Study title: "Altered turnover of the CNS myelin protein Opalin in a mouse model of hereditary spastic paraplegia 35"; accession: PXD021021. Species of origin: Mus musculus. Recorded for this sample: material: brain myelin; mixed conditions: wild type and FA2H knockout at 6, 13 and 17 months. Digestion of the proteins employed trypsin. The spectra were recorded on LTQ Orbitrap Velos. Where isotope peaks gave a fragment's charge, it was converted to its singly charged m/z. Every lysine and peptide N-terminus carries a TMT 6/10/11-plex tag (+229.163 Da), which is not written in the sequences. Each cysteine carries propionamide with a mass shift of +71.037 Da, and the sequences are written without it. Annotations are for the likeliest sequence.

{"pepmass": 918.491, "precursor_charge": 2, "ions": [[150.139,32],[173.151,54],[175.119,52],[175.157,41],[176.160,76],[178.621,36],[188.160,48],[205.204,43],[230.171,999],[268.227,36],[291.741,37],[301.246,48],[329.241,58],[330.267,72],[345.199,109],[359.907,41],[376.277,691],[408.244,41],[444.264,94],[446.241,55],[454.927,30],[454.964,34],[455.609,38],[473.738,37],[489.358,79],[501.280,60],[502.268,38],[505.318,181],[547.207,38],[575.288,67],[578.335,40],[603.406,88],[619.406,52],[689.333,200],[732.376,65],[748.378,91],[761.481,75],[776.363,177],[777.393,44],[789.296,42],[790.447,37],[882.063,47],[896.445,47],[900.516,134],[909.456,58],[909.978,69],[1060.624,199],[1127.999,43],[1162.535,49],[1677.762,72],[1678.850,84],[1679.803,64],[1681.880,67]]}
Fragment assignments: 376.277 (y1 +K), 489.358 (y2 +L), 603.406 (y3 +N), 761.481 (y5 +SA), 1060.624 (y8 +PTT), 345.199 (b1 +D), 446.241 (b2 +T), 575.288 (b3 +E), 689.333 (b4 +N), 776.363 (b5 +S), 1162.535 (b9), 909.978 (prec-NH3 2+), 230.171 (intact tag)
Best hit: DTENSPTTSANLK
Assignment confidence: 99%
Runners-up: none close
Modifications: only the fixed ones | Chemical formula: C71[13C]8H132N18[15N]2O29 | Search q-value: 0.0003 | Source protein: Breast carcinoma-amplified sequence 1 homolog (Bcas1, Q80YN3) | Neutral mass: 1834.967 Da | Residues the ladder does not order: P6-T8